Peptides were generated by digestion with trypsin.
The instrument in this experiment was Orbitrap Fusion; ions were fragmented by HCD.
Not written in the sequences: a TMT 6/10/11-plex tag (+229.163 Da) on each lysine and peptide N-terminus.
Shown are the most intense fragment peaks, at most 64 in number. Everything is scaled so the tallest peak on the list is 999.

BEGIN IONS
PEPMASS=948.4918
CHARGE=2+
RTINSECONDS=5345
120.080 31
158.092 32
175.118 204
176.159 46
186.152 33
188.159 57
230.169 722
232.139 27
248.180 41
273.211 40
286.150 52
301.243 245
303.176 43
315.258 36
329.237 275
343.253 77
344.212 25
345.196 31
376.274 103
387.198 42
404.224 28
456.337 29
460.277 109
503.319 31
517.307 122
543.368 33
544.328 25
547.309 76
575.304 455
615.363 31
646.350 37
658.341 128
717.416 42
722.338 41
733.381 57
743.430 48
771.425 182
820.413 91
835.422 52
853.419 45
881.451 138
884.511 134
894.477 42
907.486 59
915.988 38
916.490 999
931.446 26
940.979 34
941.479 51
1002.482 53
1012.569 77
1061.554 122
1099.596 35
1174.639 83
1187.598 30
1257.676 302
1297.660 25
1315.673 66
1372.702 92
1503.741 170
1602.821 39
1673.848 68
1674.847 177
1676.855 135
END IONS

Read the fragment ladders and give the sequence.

A neutral mass of 1894.969 Da follows from the precursor at m/z 948.4918 with charge 2+.

y ladder, read from the C-terminal end, beginning with water plus a proton (19.018):
y1 175.118: +156.100 = R
y2 303.176: +128.058 = Q
y3 404.224: +101.048 = T
y4 517.307: +113.083 = L/I
y5 646.350: +129.043 = E
y6 733.381: +87.031 = S
y7 820.413: +87.032 = S
y9 1061.554: +241.141 = a gap, perhaps L/I + Q
y10 1174.639: +113.085 = L/I
Delta mass, final y ion to intact peptide (MH+): 721.34 = residues not identified by this step

From the N-terminus, the b series, with one proton (1.007) as its origin:
b1 329.237: +328.230 = V with the terminal +229.16
b2 460.277: +131.040 = M
b3 575.304: +115.027 = D
b4 722.338: +147.034 = M(+15.99)
b5 835.422: +113.084 = L/I

Result: VMDM[+15.9949]L(241.141 Da)SSELTQR, incomplete where a mass is shown. Leu and Ile weigh the same, so both are written L.

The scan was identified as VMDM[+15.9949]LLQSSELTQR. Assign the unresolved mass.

The gap of 241.141 is LQ, calculated 241.143.
The whole peptide comes to 1894.970 Da, against 1894.969 measured.

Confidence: 99%
Annotation:
ion	m/z
y1	175.118
y2	303.176
y3	404.224
y4	517.307
y5	646.350
y6	733.381
y7	820.413
y9	1061.554
y10	1174.639
b1	329.237
b2	460.277
b3	575.304
b4	722.338
b5	835.422
y1-NH3	158.092
y2-NH3	286.150
y3-NH3	387.198
y8-NH3	931.446
y11-CH4SO	1257.676
y12-CH4SO	1372.702
y13-CH4SO	1503.741
b4-CH4SO	658.341
b5-CH4SO	771.425
b6-CH4SO	884.511
b7-CH4SO	1012.569
b8-CH4SO	1099.596
b10-CH4SO	1315.673
a1	301.243
a3	547.309
precursor-CH4SO++	916.490
whole tag	230.169